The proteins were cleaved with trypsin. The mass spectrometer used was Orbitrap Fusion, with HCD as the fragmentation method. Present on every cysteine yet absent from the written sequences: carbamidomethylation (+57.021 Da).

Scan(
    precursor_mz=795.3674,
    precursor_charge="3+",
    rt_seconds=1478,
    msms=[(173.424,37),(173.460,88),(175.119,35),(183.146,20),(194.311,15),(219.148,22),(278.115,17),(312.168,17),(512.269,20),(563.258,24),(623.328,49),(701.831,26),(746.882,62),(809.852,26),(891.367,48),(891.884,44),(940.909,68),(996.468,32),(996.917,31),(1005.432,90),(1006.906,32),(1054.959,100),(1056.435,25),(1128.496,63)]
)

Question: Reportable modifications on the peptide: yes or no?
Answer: Yes, this peptide has dioxidation on M6.

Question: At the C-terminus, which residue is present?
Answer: That is arginine (R).

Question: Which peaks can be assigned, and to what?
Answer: 175.119 -> y1 +R; 623.328 -> y4 +YRE; 312.168 -> y4²⁺; 563.258 -> y9²⁺; 701.831 -> y11²⁺ +YN; 809.852 -> y13²⁺ +SE; 891.367 -> y14²⁺ +M[+31.9898]; 940.909 -> y15²⁺ +V; 1005.432 -> y16²⁺ +E; 1054.959 -> y17²⁺ +V; 1128.496 -> y18²⁺ +F; 996.917 -> y16-NH3²⁺; 278.115 -> int YN

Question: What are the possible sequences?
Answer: KFVEVM[+31.9898]SEYNATQSDYRER
Confidence in the match: 0.90

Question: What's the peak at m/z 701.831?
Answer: The peak at m/z 701.831 is assigned to y11²⁺, which represents the last 11 residues (YNATQSDYRER), charge 2+.

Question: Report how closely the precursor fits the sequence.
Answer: Calculated m/z: 795.3656; error: +2.2 ppm.